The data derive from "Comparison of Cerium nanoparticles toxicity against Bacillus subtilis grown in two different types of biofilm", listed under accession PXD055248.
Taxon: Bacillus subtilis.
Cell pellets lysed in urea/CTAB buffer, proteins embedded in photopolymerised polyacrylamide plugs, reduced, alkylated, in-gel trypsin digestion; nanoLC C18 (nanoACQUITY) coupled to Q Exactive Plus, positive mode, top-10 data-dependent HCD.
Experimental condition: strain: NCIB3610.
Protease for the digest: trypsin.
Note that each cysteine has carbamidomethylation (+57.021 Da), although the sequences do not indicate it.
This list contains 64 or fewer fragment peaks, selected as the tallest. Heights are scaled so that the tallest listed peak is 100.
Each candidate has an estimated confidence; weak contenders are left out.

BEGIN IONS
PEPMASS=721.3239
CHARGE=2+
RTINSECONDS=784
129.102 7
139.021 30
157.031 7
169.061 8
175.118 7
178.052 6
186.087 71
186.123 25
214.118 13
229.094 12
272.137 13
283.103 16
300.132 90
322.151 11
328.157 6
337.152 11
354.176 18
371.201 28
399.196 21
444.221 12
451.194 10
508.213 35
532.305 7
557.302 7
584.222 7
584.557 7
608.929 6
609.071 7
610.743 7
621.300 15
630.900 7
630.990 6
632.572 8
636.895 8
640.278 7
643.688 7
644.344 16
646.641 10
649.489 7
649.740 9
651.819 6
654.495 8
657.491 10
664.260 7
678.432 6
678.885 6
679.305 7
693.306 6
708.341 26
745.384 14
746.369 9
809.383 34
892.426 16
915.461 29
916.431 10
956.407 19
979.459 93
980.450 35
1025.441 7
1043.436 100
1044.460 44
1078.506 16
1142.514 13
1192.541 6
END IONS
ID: ANNVSM[Oxidation]TSLGEM[Oxidation]R
Reliability: almost certain
Other contenders: none
Formula: C55H96N18O23S2; Calculated mass: 1440.6337 Da; Backbone bonds with an ion: 11 of 12; Source protein: Beta-glucanase (bglS, P04957); Measured neutral mass: 1440.633 Da
Ions assigned: 175.12 y1, 322.15 y2, 451.19 y3, 508.21 y4, 621.30 y5, 708.34 y6, 809.38 y7, 956.41 y8, 1043.44 y9, 1142.51 y10, 186.09 b2, 300.13 b3, 399.20 b4, 444.22 y4-64, 557.30 y5-64, 745.38 y7-64, 1025.44 y9-18, 169.06 b2-17, 283.10 b3-17, 916.43 b9-18, 272.14 a3, 371.20 a4, 186.12 NV-28 internal, 214.12 NV internal, 229.09 NN internal, 328.16 NNV internal